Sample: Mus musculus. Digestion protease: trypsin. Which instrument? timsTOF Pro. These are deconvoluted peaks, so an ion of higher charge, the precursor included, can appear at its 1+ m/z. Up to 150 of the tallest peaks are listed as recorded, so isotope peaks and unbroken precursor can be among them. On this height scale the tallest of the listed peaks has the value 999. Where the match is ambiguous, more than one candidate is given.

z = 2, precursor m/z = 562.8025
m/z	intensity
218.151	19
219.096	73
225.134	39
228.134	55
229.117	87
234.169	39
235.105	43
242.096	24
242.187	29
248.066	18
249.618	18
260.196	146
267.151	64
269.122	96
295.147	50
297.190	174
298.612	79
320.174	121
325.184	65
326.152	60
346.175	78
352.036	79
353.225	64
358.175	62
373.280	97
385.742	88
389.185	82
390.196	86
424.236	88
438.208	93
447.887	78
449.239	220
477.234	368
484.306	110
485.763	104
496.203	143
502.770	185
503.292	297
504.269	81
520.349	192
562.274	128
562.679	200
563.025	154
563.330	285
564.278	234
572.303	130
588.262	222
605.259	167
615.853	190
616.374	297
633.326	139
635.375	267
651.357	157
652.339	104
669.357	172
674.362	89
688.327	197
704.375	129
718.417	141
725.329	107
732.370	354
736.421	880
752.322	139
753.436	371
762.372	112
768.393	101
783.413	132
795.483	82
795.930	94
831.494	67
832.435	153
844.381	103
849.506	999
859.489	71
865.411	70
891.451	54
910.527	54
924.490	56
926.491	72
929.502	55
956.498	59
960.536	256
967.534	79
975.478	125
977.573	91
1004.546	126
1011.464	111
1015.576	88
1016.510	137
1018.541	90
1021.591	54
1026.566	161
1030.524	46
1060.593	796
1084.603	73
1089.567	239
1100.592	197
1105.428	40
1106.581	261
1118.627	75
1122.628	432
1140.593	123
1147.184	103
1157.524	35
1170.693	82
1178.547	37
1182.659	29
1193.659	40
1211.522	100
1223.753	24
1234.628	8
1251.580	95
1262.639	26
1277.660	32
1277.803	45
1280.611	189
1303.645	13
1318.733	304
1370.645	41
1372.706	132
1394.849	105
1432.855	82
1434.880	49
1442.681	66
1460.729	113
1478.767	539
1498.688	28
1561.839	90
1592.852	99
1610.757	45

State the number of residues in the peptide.
It contains 9 residues.

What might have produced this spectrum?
{"M[Oxidation]QLTDFILK": "99%"}

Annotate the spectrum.
260.20 y2 | 373.28 y3 | 520.35 y4 | 635.38 y5 | 736.42 y6 | 849.51 y7 | 977.57 y8 | 389.19 b3 | 605.26 b5 | 752.32 b6 | 865.41 b7 | 242.19 y2-H2O | 718.42 y6-H2O | 831.49 y7-H2O | 960.54 y8-NH3 | 325.18 b3-CH4SO | 688.33 b6-CH4SO | 477.23 internal-LTDF

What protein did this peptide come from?
Large ribosomal subunit protein eL14 (Rpl14, Q9CR57), residues 55 to 63; number of other genes with the same peptide: 1.

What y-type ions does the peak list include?
y2, y3, y4, y5, y6, y7 and y8.

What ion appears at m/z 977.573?
mz=977.573; ion=y8; description=the last 8 residues (QLTDFILK), charge 1+